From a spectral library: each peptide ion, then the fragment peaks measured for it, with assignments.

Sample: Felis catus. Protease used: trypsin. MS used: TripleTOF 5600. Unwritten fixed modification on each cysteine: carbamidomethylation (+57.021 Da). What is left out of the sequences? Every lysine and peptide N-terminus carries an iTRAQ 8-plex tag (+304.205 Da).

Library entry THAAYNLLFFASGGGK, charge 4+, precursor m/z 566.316
110.071  41 imm H / 136.074  15 imm Y / 141.099  7 / 143.109  9 / 145.059  7 / 145.104  9 /
147.112  9 / 159.102  6 / 181.115  6 / 201.183  27 / 203.185  16 / 205.193  17 /
209.102  9 / 219.193  19 / 223.199  12 / 259.095  6 / 261.144  6 / 267.151  11 /
272.155  7 / 305.209  14 / 343.218  10 / 362.236  8 / 388.249  10 / 406.260  9 b1 /
418.293  6 / 436.250  14 / 440.276  6 / 451.302  22 / 451.329  28 / 452.324  9 /
462.288  6 / 508.339  16 y2 / 538.283  27 / 543.309  10 b2 / 549.343  12 / 564.388  7 /
564.413  16 / 614.350  21 / 614.361  12 b3 / 622.369  18 / 622.390  21 y4 / 635.426  18 /
650.386  11 / 678.368  28 / 678.397  32 / 685.383  28 / 685.386  19 b4 / 709.391  8 /
709.429  12 y5 / 749.466  7 / 777.449  9 / 778.427  12 / 778.465  13 / 820.468  12 /
848.450  8 / 848.458  24 b5 / 917.502  6 / 924.532  9 / 925.512  20 / 934.484  14 /
962.493  100 b6 / 1047.590  11 a7 / 1075.599  43 b7 / 1188.664  12 b8
Confidence: 0.99

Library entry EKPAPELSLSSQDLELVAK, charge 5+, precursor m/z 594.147
110.072  22 / 136.076  26 / 141.098  14 / 143.100  15 / 143.111  20 / 145.110  13 /
201.125  24 / 201.185  54 / 203.184  17 / 205.191  29 / 219.195  35 / 221.194  26 /
223.203  19 / 227.071  11 / 227.102  30 / 229.116  10 / 244.098  10 / 270.151  12 /
276.167  29 / 298.142  12 / 305.213  32 whole tag / 331.127  15 / 340.171  10 / 391.195  10 /
395.192  10 internal PAPE / 409.189  11 / 409.215  15 / 418.170  12 / 427.219  15 internal PELS / 434.249  34 b1 /
451.318  100 y1 / 486.223  9 / 522.340  43 / 522.357  73 y2 / 522.372  32 / 531.231  10 /
562.336  11 / 573.243  10 / 588.385  10 / 617.376  10 / 621.422  31 y3 / 628.346  17 /
664.379  10 / 687.416  16 b7^2 / 690.377  12 / 721.907  16 / 734.488  15 / 764.456  10 /
865.496  10 b11-H2O^2 / 866.552  57 / 866.558  13 b2 / 907.524  10 / 956.540  12 / 957.457  10 /
996.547  11 / 1006.643  16 a4 / 1034.642  59 b4 / 1232.706  10 / 1260.731  56 b6 / 1442.849  26 b8-H2O /
1459.841  29 / 1460.809  11 / 1460.906  12 / 1573.935  15 b9
Confidence: 0.99

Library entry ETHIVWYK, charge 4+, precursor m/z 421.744
110.072  68 imm H / 129.100  5 / 130.065  25 / 130.087  8 / 132.082  12 / 136.076  100 imm Y /
139.087  10 / 141.095  7 / 143.107  6 / 145.102  5 / 147.114  7 / 149.116  11 /
157.102  6 / 159.092  64 imm W / 166.090  4 / 167.102  5 / 169.079  5 / 170.060  5 /
187.086  6 / 190.157  7 / 201.180  7 / 203.186  38 / 205.191  38 / 211.113  9 /
221.197  12 / 223.203  16 / 239.118  9 / 248.108  23 / 260.111  7 / 261.119  5 /
293.204  5 / 304.226  5 / 305.209  33 / 305.210  9 whole tag / 323.182  5 / 327.677  7 b3-H2O^2 /
406.253  5 a1 / 433.259  4 / 434.250  58 b1 / 451.299  12 / 451.318  27 y1 / 451.332  13 /
491.275  18 / 491.308  5 / 507.290  7 / 507.314  8 a2 / 517.287  45 b2-H2O / 534.307  5 /
535.277  25 / 535.292  51 / 535.308  41 b2 / 626.348  5 / 626.356  5 / 628.331  7 /
644.339  6 / 644.348  14 / 644.365  21 a3 / 644.370  30 / 654.349  7 b3-H2O / 672.345  39 /
672.359  39 b3 / 672.372  35 / 785.441  13 / 785.445  7 b4
Confidence: 0.95

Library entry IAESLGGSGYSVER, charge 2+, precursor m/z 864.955
138.053  22 / 141.091  18 / 143.105  20 / 145.104  26 / 147.105  16 / 175.116  49 y1 /
201.180  39 / 204.084  16 / 205.187  26 / 219.192  24 / 221.191  20 / 223.202  14 /
305.208  38 / 390.286  15 / 418.274  16 / 418.295  75 b1 / 418.316  14 / 451.313  34 /
489.311  16 / 489.333  26 b2 / 618.365  16 b3 / 618.390  23 / 638.384  14 / 686.397  18 /
710.343  19 y6 / 797.372  15 y7 / 805.434  15 / 852.477  14 / 854.398  14 y8 / 855.949  20 precursor-H2O^2 /
856.467  23 / 869.553  15 / 911.400  20 / 911.419  30 y9 / 911.472  30 / 984.539  23 /
1024.522  20 / 1086.614  27 / 1111.536  79 y11 / 1111.586  36 / 1194.597  19 / 1240.526  18 /
1240.580  37 y12 / 1240.634  24 / 1294.653  15 / 1311.541  18 / 1311.592  55 / 1311.641  82 /
1311.673  28 / 1311.725  18 / 1312.612  26 / 1312.704  14 / 1321.583  17 / 1355.773  19 /
1371.744  18 / 1371.819  22 / 1372.781  26 / 1424.665  16 / 1424.678  65 / 1424.702  63 /
1424.737  100 / 1425.790  20 / 1728.793  38 / 1729.998  55
Confidence: 0.99

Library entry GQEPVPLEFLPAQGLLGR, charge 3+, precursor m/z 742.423
136.077  8 / 141.099  11 / 143.097  5 / 145.092  5 / 169.096  5 internal PA / 169.134  7 /
175.117  16 y1 / 183.148  28 internal PL-CO / 201.184  7 / 211.145  32 internal PL / 219.195  10 / 243.137  5 /
249.122  7 / 297.162  8 / 299.167  7 / 305.200  6 / 310.188  5 / 340.184  31 internal PLE /
340.200  12 / 354.187  9 / 362.217  5 / 362.234  12 b1 / 404.276  6 / 422.238  7 /
439.260  7 / 451.304  6 / 459.264  8 / 462.297  7 a2 / 487.256  6 internal PLEF / 490.289  15 b2 /
490.311  8 / 515.328  12 y5 / 591.343  16 a3 / 600.334  6 / 619.327  45 b3 / 619.345  35 /
643.394  16 y6 / 714.393  6 / 714.423  8 y7 / 714.450  8 / 716.362  11 / 716.396  19 b4 /
778.424  6 / 787.446  13 / 787.468  23 / 794.486  5 / 797.414  6 / 811.467  98 y8 /
811.493  100 / 811.534  11 / 812.455  14 / 815.421  13 / 815.435  32 / 815.464  74 b5 /
816.492  7 / 924.567  16 y9 / 1025.566  7 / 1071.606  7 / 1071.645  9 y10 / 1072.628  7 /
1154.631  21 b8 / 1200.689  9 y11 / 1410.836  6 y13 / 1411.810  6
Confidence: 0.99